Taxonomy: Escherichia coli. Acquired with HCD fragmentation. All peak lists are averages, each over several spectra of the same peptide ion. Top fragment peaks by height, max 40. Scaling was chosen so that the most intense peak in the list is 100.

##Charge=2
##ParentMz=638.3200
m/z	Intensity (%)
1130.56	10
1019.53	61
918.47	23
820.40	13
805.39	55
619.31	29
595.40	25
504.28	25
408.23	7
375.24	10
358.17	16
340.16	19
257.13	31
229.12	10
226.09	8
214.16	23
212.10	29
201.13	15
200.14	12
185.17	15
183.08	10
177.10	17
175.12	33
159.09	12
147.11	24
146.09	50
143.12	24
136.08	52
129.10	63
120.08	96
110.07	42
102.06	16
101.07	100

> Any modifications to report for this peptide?
Modified: yes (carbamidomethylation on the N-terminus).

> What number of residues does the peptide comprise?
The peptide is 10 residues long.

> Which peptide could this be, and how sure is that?
[Carbamidomethyl]-AQTLWDELSR
Est. probability: 0.99

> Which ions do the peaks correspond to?
y1 = 175.12 | y3 = 375.24 | y4 = 504.28 | y5 = 619.31 | y6 = 805.39 | y7 = 918.47 | y8 = 1019.53 | b2 = 257.13 | b3 = 358.17 | y9-NH3 = 1130.56 | b3-H2O = 340.16 | a1 = 101.07 | LS internal = 201.13 | imm. E = 102.06 | imm. W = 159.09

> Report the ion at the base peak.
The m/z 101.07 peak is a1, meaning the first residue (A), charge 1+, minus CO.

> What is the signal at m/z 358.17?
The signal at m/z 358.17 is annotated b3: the first 3 residues (AQT), charge 1+.

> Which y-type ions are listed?
y1, y3, y4, y5, y6, y7 and y8.